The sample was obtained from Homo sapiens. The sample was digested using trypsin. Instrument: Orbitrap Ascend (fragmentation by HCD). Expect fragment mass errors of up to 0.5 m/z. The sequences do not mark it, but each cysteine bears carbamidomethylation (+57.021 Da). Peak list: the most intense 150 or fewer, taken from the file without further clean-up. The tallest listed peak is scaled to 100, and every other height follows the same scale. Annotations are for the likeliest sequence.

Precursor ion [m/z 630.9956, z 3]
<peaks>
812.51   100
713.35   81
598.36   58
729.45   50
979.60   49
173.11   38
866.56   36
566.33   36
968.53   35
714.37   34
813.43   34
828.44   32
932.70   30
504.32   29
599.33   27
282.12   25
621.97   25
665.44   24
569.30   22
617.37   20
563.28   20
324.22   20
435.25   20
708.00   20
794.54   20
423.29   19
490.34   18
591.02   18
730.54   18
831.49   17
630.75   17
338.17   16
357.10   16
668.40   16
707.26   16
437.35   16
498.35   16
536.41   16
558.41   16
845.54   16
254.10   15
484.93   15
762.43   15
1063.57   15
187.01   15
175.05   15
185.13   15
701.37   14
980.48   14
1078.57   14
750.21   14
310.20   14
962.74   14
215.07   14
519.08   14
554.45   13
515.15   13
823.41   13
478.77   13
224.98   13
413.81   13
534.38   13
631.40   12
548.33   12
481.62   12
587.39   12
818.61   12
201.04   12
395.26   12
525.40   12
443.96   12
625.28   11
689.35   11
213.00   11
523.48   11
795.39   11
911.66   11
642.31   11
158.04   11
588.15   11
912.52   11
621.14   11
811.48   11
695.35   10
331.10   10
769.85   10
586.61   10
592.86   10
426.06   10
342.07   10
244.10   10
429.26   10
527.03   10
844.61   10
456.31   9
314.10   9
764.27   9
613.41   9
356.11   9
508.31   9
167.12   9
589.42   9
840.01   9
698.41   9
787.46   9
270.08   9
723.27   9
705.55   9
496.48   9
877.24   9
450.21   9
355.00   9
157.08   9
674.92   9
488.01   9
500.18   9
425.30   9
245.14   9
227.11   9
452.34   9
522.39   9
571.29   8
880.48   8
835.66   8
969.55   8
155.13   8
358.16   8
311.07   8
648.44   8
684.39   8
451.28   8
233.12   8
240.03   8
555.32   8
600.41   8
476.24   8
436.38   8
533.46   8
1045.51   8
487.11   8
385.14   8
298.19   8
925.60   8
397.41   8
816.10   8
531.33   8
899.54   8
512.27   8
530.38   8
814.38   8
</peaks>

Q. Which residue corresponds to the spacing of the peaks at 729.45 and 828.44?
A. The two peaks differ by 98.99; this matches valine (V), residue mass 99.07.

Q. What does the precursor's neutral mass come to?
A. In daltons, 1889.965, from (m/z − 1.00728) × 3.

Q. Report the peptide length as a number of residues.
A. It has 16 residues.

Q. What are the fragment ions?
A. y1 = 155.13, a3 = 310.20, b3 = 338.17, y4 = 504.32, b5-H2O = 548.33, b5 = 566.33, y5 = 617.37, b6 = 729.45, b7 = 828.44, y7 = 831.49, y8 = 932.70, y9 = 1063.57

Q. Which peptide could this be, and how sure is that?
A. {"SHLLDYVMTTLLFSDK[+8.0142]": "99%"}

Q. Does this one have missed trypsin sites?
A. Missed cleavages: none.

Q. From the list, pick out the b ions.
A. b3, b5, b6 and b7.